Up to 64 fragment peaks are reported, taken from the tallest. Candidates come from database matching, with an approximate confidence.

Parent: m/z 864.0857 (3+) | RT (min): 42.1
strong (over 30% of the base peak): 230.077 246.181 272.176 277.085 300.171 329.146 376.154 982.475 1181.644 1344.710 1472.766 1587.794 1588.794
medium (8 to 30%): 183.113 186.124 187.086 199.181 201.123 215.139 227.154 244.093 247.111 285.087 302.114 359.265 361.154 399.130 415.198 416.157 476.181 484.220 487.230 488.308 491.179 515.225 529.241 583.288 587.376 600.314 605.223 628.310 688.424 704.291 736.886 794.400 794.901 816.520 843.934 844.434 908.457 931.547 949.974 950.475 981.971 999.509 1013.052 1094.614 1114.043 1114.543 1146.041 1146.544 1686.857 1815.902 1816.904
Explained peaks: y2 +VK 246.181 | y3 +I 359.265 | y4 +Q(deam) 488.308 | y5 +V 587.376 | y6 +T 688.424 | y7 +K 816.520 | y8 +D 931.547 | y9 +Y 1094.614 | y10 +S 1181.644 | y11 +Y 1344.710 | y13 +GA 1472.766 | y13++ 736.886 | y14 +D 1587.794 | y14++ 794.400 | y15 +V 1686.857 | y15++ 843.934 | y16 +E 1815.902 | y16++ 908.457 | y17++ +M(ox) 981.971 | y20++ +DNV 1146.041 | b2 +IW 300.171 | b3 +D 415.198 | b4 +N 529.241 | b5 +V 628.310 | y17-CH4SO++ 949.974 | y20-CH4SO++ 1114.043 | a2 272.176 | a5 600.314 | TV-H2O internal 183.113 | TV internal 201.123 | DN internal 230.077 | DGA internal 244.093 | VM(ox) internal 247.111 | M(ox)E internal 277.085 | WD internal 302.114 | DNV internal 329.146 | NVM(ox) internal 361.154 | VM(ox)E internal 376.154 | WDN internal 416.157 | DNVM(ox) internal 476.181 | M(ox)EVD internal 491.179 | WDNV internal 515.225 | y14++ 13C 794.901 | y15++ 13C 844.434 | y17-CH4SO++ 13C 950.475 | y17++ 13C 982.475 | y20-CH4SO++ 13C 1114.543 | y20++ 13C 1146.544 | y14 13C 1588.794 | y16 13C 1816.904
Top hit: IWDNVM(ox)EVDGAYSYDKTVQ(deam)IVK
Estimated probability: 0.99
Modified residues: oxidation on M6 and deamidation on Q19
Calculated mass: 2589.2309 Da
Error: +1.7 ppm
Bonds covered: 18 of 21
Protein's organism: Acetivibrio thermocellus
Order not fixed by the main ion series: I1-W2, G10-A11, V21-K22

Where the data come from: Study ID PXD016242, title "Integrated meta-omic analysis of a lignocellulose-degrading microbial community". Sample conditions: organism: SEM1b microbial consortium (Ruminiclostridium thermocellum, Coprothermobacter proteolyticus, Methanothermobacter thermautotrophicus and others); material: cells from culture; medium: spruce cellulose medium; time: 23 h. The protein sample was treated with trypsin for digestion. The instrument was Q Exactive, and the fragmentation method was HCD.